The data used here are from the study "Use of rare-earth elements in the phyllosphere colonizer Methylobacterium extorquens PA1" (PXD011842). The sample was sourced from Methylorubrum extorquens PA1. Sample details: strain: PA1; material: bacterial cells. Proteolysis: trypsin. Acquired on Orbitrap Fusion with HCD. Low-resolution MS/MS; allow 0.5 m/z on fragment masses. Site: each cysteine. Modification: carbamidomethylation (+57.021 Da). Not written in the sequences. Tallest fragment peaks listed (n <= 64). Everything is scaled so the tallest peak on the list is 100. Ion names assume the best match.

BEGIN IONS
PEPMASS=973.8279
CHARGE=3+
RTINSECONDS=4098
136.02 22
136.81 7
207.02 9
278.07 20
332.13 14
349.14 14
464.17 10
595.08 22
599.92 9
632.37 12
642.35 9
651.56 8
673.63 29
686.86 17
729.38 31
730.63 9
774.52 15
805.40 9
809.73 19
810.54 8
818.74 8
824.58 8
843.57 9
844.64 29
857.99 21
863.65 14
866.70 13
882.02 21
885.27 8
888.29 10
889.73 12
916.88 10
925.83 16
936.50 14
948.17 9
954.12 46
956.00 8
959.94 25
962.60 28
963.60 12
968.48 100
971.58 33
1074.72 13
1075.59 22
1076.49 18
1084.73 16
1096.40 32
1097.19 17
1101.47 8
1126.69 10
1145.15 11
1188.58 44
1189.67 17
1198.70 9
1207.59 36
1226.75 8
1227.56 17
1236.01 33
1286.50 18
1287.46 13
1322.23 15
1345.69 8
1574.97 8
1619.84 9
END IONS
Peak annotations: y5 632.37, y6 +P 729.38, y7 +N 843.57, y8 +K 971.58, y9 +I 1084.73, y10 +N 1198.70, y10²⁺ 599.92, y11 +F 1345.69, y11²⁺ 673.63, y13²⁺ +SD 774.52, y15²⁺ +LA 866.70, y19²⁺ 1101.47, y21²⁺ +PD 1207.59, y21³⁺ 805.40, y22²⁺ +G 1236.01, y22³⁺ 824.58, y23²⁺ +T 1286.50, b2 +[Carbamyl]-AY 278.07, b3 +A 349.14, b9 962.60, b10 +L 1075.59, b11 +L 1188.58, b11²⁺ 595.08, b12²⁺ +L 651.56, b13²⁺ +A 686.86, b14²⁺ +S 730.63, b20²⁺ 1096.40, b23³⁺ +PHY 863.65, y22-H2O²⁺ 1226.75, y3 or b3-NH3 332.13, imm(Y) 136.02, b9 iso1 963.60, b10 iso1 1076.49, b11 iso1 1189.67
Assignment: [Carbamyl]-AYATGPDKDLLLASDFNIKNPHYGQK
Chance of being right: 70%
Neutral mass: 2918.462 Da